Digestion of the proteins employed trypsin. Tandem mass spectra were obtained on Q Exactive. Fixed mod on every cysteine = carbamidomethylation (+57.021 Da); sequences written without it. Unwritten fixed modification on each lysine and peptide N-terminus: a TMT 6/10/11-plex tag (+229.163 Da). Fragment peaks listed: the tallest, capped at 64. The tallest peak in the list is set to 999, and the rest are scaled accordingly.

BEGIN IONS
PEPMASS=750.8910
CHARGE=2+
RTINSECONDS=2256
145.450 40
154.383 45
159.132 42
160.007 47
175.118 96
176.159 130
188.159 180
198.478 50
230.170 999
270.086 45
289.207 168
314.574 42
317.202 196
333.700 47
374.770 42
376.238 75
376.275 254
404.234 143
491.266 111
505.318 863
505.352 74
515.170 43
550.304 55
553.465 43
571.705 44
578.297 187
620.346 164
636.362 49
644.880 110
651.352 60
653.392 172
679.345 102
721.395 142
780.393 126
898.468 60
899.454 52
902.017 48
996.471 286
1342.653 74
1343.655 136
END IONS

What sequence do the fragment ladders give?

The neutral mass is 1499.767 Da for the 2+ precursor at m/z 750.8910.

Take water plus a proton (19.018) as the start and read the y series from the C-terminus:
y1 376.275: +357.257 = K(+229.16)
y2 505.318: +129.043 = E
y3 620.346: +115.028 = perhaps D
y4 721.395: +101.049 = T
The whole peptide (MH+) lies 779.38 above the last y ion, matching a stretch of undetermined residues

b series, reading in from the N-terminus, initial value a proton (1.007):
b1 317.202: +316.195 = S with the terminal +229.16
b2 404.234: +87.032 = S
b3 491.266: +87.032 = S
b4 578.297: +87.031 = S
b5 679.345: +101.048 = T
b6 780.393: +101.048 = T
b8 996.471: +216.078 = a gap that may be D + T, or E + S (this step gives no order)
Taking water and the last b ion from MH+ leaves 486.29 = a gap that may be E + K(+229.16) (this step gives no order)

The steps fix SSSSTTT[gap 115.028]EK, where a mass stands for residues that they leave open.

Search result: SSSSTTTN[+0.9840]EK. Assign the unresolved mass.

N[+0.9840] accounts for the 115.028 gap (calc. 115.027).
Its calculated mass is 1499.772 Da, and the precursor gives 1499.767.

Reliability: firm
Peak annotations: 230.170 (cleaved tag), 289.207 (a1), 317.202 (b1), 376.238 (a2), 376.275 (y1), 404.234 (b2), 491.266 (b3), 505.318 (y2), 550.304 (a4), 578.297 (b4), 620.346 (y3), 651.352 (a5), 679.345 (b5), 721.395 (y4), 780.393 (b6), 996.471 (b8)